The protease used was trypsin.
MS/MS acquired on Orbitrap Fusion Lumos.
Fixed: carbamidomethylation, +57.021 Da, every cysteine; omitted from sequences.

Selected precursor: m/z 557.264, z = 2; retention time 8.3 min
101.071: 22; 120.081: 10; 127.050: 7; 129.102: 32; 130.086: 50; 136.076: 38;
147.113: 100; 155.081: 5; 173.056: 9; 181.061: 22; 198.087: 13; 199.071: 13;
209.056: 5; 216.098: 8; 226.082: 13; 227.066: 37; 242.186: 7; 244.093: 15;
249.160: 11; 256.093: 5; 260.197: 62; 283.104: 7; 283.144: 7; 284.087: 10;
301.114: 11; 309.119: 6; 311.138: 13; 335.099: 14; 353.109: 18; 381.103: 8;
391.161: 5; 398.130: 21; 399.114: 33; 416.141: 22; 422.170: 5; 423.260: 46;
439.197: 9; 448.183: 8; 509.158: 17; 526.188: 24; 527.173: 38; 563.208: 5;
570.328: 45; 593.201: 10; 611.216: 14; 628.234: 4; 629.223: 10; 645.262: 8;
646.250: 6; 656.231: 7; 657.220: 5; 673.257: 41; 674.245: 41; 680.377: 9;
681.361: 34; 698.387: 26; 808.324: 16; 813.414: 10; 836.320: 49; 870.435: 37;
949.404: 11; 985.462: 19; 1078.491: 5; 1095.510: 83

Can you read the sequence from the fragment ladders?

The neutral mass is 1112.513 Da for the 2+ precursor at m/z 557.264.

y ions in order from the C-terminus, measured from water plus a proton (19.018):
y1 147.113: +128.095 = K
y2 260.197: +113.084 = L/I
y3 423.260: +163.063 = Y
y4 570.328: +147.068 = F
y5 698.387: +128.059 = Q
y6 813.414: +115.027 = D
y7 870.435: +57.021 = G
y8 985.462: +115.027 = D
From the final y ion to the full peptide (MH+): 128.06 = Q

b ions in order from the N-terminus, measured from a proton (1.007):
b2 244.093: +243.086 = a gap, perhaps D + Q, or E + N, or G + W
b3 301.114: +57.021 = G
b4 416.141: +115.027 = D

Spectrum assigned to QDGDQFYIK (calc. 1112.514 Da). These steps cannot tell L from I.

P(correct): 99%
Peak labels:
m/z 147.113: y1
m/z 260.197: y2
m/z 423.260: y3
m/z 570.328: y4
m/z 698.387: y5
m/z 813.414: y6
m/z 870.435: y7
m/z 985.462: y8
m/z 244.093: b2
m/z 301.114: b3
m/z 416.141: b4
m/z 129.102: y1-18
m/z 130.086: y1-17
m/z 242.186: y2-18
m/z 681.361: y5-17
m/z 226.082: b2-18
m/z 227.066: b2-17
m/z 283.104: b3-18
m/z 284.087: b3-17
m/z 398.130: b4-18
m/z 399.114: b4-17
m/z 526.188: b5-18
m/z 527.173: b5-17
m/z 673.257: b6-18
m/z 674.245: b6-17
m/z 836.320: b7-18
m/z 949.404: b8-18
m/z 101.071: a1
m/z 216.098: a2
m/z 173.056: internal-DG
m/z 283.144: internal-FY-28
m/z 311.138: internal-FY
m/z 391.161: internal-DQF
m/z 439.197: internal-QFY
m/z 448.183: internal-GDQF
m/z 120.081: imm. F
m/z 136.076: imm. Y